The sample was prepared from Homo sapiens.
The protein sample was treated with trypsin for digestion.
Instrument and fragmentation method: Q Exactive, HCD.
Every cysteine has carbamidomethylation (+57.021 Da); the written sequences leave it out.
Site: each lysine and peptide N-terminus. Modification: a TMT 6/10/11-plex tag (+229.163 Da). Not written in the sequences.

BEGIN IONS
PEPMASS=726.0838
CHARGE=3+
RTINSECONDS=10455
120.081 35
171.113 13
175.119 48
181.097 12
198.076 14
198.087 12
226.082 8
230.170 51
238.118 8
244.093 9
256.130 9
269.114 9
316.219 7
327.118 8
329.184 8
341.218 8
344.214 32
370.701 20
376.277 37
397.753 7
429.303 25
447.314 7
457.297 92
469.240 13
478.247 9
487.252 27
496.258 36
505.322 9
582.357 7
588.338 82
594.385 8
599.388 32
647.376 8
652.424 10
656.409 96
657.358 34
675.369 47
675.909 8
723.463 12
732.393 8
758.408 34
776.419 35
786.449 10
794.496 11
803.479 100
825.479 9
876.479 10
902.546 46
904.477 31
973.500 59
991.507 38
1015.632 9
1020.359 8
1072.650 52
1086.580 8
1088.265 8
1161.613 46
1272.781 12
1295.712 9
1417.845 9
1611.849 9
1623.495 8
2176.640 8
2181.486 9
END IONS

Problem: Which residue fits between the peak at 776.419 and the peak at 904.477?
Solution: The residue mass of glutamine (Q) is 128.059, which matches the gap of 128.058.

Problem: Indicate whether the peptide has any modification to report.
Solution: None to report.

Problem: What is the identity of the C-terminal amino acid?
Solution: Arginine [R].

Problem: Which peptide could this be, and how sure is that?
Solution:
#1 NLMSTQSLGIVFGPTLLR (confidence 99%)

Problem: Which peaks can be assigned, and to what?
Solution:
m/z 175.119: y(1)
m/z 599.388: y(5)
m/z 656.409: y(6)
m/z 803.479: y(7)
m/z 902.546: y(8)
m/z 1015.632: y(9)
m/z 1072.650: y(10)
m/z 344.214: b(1)
m/z 457.297: b(2)
m/z 588.338: b(3)
m/z 675.369: b(4)
m/z 776.419: b(5)
m/z 904.477: b(6)
m/z 991.507: b(7)
m/z 1161.613: b(9)
m/z 582.357: y(5)-NH3
m/z 786.449: y(7)-NH3
m/z 657.358: b(4)-H2O
m/z 758.408: b(5)-H2O
m/z 973.500: b(7)-H2O
m/z 1086.580: b(8)-H2O
m/z 316.219: a(1)
m/z 429.303: a(2)
m/z 647.376: a(4)
m/z 876.479: a(6)
m/z 171.113: int. LG
m/z 238.118: int. GPT-H2O
m/z 256.130: int. GPT
m/z 329.184: int. QSL
m/z 120.081: Imm-F
m/z 230.170: whole tag

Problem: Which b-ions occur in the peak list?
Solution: b1, b2, b3, b4, b5, b6, b7 and b9.

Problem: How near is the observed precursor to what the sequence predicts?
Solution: Error in ppm: +0.3 (calculated m/z 726.0836).

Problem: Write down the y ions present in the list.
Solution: y1, y5, y6, y7, y8, y9 and y10.

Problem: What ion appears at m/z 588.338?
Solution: For m/z 588.338, the assignment is b(3): the first 3 residues (NLM), charge 1+.